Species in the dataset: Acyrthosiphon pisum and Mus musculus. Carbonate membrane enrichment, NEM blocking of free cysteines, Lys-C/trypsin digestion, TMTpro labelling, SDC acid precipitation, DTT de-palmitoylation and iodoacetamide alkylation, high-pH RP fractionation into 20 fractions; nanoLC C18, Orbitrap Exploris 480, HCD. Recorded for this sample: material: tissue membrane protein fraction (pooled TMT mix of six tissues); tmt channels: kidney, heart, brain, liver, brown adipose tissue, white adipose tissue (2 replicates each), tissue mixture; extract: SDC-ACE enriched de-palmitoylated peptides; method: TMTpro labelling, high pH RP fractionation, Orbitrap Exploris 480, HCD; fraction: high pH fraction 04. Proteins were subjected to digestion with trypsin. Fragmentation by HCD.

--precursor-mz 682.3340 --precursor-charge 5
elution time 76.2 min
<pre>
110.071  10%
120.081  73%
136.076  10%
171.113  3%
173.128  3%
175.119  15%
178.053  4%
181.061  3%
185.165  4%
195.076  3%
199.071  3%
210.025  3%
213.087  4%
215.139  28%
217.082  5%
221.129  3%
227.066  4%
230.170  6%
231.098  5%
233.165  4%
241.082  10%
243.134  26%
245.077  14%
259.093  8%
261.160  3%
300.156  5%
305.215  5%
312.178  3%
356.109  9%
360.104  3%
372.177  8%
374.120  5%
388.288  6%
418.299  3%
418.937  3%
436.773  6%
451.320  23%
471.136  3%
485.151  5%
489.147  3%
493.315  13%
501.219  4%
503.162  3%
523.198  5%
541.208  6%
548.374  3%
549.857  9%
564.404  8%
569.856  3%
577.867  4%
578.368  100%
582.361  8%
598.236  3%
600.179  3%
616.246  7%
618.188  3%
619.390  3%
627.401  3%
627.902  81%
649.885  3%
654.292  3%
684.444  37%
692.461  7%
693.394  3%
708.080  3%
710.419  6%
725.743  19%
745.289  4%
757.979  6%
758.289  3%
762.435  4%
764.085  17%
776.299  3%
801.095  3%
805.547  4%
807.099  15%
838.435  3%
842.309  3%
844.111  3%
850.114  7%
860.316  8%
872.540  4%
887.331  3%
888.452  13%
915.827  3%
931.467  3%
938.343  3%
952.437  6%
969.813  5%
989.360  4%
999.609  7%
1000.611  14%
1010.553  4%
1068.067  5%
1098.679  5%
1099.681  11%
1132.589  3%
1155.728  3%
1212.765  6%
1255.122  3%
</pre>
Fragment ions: [(175.12, "y1 +R"), (312.18, "y2 +H"), (872.54, "y4 +QK[TMTpro]"), (436.77, "y4++"), (493.32, "y5++ +I"), (549.86, "y6++ +L"), (1155.73, "y7 +G"), (578.37, "y7++"), (627.90, "y8++ +V"), (418.94, "y8+++"), (684.44, "y9++ +L"), (757.98, "y10++ +F"), (725.74, "y16+++"), (764.09, "y17+++ +D"), (807.10, "y18+++ +E"), (850.11, "y19+++ +E"), (888.45, "y20+++ +D"), (931.47, "y21+++ +E"), (969.81, "y22+++ +D"), (243.13, "b2 +LE"), (372.18, "b3 +E"), (501.22, "b4 +E"), (616.25, "b5 +D"), (745.29, "b6 +E"), (860.32, "b7 +D"), (989.36, "b8 +E"), (569.86, "y7-NH3++"), (619.39, "y8-NH3++"), (598.24, "b5-H2O"), (842.31, "b7-H2O"), (938.34, "b16-H2O++"), (215.14, "a2"), (171.11, "int(GL)"), (217.08, "int(ED-CO)"), (227.07, "int(ED-H2O)"), (231.10, "int(EE-CO)"), (233.17, "int(FL-CO)"), (241.08, "int(EE-H2O)"), (245.08, "int(ED)"), (259.09, "int(EE)"), (261.16, "int(FL)"), (356.11, "int(EED-H2O)"), (360.10, "int(DED)"), (374.12, "int(EED)"), (489.15, "int(EDED)"), (503.16, "int(EEED)"), (110.07, "imm H"), (120.08, "imm F"), (305.22, "tag ion")]
Assignment: LEEEDEDEEDGERGC[Carbamidomethyl]TFLVGLIQK[TMTpro]HR
Match confidence: 99%
Molecular formula: C137[13C]7H228N38[15N]2O53S
Calculated monoisotopic mass: 3406.6272 Da
Mass error: +1.9 ppm
Backbone bonds with an ion: 18 of 25
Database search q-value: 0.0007
Order not shown by the fragments: L1-E2, G11-T16, Q23-K24